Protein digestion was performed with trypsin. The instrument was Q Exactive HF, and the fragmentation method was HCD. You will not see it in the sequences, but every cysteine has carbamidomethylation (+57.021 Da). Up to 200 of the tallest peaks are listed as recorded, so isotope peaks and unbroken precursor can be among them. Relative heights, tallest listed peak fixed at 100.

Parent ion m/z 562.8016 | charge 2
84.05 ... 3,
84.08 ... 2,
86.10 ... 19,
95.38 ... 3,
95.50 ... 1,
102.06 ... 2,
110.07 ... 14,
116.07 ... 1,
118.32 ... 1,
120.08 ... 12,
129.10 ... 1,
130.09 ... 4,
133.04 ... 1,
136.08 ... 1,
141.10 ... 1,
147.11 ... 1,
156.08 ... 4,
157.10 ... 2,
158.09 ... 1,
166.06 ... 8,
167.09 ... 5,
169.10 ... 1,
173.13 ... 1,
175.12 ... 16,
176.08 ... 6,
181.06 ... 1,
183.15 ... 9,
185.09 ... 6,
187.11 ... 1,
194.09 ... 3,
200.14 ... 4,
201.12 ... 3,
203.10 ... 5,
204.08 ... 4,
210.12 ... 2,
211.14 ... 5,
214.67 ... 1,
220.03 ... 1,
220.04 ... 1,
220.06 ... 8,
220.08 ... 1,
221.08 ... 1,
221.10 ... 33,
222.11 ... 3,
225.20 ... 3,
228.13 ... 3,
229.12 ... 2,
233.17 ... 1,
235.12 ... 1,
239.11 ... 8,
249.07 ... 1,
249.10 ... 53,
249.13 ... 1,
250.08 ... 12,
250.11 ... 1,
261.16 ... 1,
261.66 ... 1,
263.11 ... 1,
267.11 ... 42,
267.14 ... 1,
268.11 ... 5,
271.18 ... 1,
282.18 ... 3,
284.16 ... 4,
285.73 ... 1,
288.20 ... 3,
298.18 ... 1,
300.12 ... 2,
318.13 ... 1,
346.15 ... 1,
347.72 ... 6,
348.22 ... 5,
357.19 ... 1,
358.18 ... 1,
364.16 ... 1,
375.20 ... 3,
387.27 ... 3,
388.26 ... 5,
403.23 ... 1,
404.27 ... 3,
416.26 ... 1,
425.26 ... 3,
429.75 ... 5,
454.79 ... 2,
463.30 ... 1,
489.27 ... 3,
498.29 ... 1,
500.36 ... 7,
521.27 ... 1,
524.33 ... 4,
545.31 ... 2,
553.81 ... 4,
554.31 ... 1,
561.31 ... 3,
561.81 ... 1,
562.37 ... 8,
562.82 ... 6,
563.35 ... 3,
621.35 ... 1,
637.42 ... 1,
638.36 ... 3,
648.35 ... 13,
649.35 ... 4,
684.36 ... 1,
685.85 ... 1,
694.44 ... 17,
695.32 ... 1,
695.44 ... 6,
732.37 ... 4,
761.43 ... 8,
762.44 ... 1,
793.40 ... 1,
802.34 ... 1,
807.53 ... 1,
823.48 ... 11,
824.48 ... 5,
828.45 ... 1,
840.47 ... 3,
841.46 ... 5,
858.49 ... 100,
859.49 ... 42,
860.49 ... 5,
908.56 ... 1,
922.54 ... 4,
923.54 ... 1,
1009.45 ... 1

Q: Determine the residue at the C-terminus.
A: That is arginine (R).

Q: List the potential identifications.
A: EHPLSSWIR (prob. 90%)

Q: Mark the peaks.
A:
- y1, 175.12
- y2, 288.20
- y5, 648.35
- y6, 761.43
- y7, 858.49
- y7++, 429.75
- b2, 267.11
- b3, 364.16
- y1-NH3, 158.09
- y2-NH3, 271.18
- y7-H2O, 840.47
- y7-NH3, 841.46
- y8-H2O++, 489.27
- b2-H2O, 249.10
- b3-H2O, 346.15
- a1, 102.06
- a2, 239.11
- int LS-CO, 173.13
- int PL-CO, 183.15
- int LS, 201.12
- int PL, 211.14
- int HP, 235.12
- int PLS, 298.18
- E-H2O immonium, 84.05
- L/I immonium, 86.10
- H immonium, 110.07
- b2 13C, 268.11
- y5 13C, 649.35
- y6 13C, 762.44
- y7 13C, 859.49
- y7 13C2, 860.49

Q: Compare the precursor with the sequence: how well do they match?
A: Error in ppm: +10.0 (calculated m/z 562.7960).

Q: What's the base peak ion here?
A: m/z 858.49 is y7: the last 7 residues (PLSSWIR), charge 1+.

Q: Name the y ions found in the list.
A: y1, y2, y5, y6 and y7.